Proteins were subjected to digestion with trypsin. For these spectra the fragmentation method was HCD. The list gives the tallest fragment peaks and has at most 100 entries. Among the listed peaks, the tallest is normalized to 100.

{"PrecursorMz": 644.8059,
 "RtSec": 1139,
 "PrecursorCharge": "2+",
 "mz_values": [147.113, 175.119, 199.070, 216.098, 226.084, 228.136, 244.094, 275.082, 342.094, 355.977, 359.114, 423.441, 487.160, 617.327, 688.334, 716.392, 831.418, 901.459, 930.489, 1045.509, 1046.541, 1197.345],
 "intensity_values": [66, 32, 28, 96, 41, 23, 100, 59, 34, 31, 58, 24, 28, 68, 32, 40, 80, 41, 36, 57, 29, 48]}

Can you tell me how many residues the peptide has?
It has 11 residues.

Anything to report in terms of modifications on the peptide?
The answer is no.

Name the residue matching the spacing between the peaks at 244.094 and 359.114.
The gap equals 115.020 and corresponds to aspartate (D), which has a residue mass of 115.027.

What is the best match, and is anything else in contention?
NEDVDVEQNVK
Match probability: 99%

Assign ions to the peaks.
b2 (244.094) | a2 (216.098) | y7 (831.418) | y5 (617.327) | y1 (147.113) | b3 (359.114) | y9 (1045.509) | b2-H2O (226.084) | y6 (716.392) | y8 (930.489) | b3-NH3 (342.094)

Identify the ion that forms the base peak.
m/z 244.094 is identified as b2, representing the first 2 residues (NE), charge 1+.